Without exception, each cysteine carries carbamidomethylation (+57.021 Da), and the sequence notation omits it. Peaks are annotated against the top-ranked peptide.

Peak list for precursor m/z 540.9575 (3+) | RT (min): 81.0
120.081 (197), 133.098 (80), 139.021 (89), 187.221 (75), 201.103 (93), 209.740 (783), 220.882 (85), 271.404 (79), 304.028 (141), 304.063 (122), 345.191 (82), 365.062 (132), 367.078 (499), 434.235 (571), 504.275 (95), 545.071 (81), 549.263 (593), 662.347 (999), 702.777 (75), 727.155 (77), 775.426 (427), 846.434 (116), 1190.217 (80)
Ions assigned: {"y6": 662.347, "y5": 549.263, "y4": 434.235, "y7": 775.426, "Imm-F": 120.081, "b8": 846.434, "b5": 504.275}
Suggested sequence: FGSVLENVIIDGTTR (0.90)
Modifications: none | Precursor mass error: -0.7 ppm | Cleavages seen: 5 of 14 | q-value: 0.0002 | Taxon: Toxoplasma gondii | Neutral mass: 1619.851 Da | Order not fixed by the main ion series: F1-L5, E6-V8, G12-R15

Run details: Species of origin: Toxoplasma gondii. Parasite lysates immunoprecipitated with anti-Ty or anti-myc on protein A beads; iST kit (IP) or urea/trypsin in-solution digestion (input); nanoLC C18 90 min gradient, Q Exactive HF, data-dependent HCD. Digested with trypsin. Which instrument? Q Exactive HF.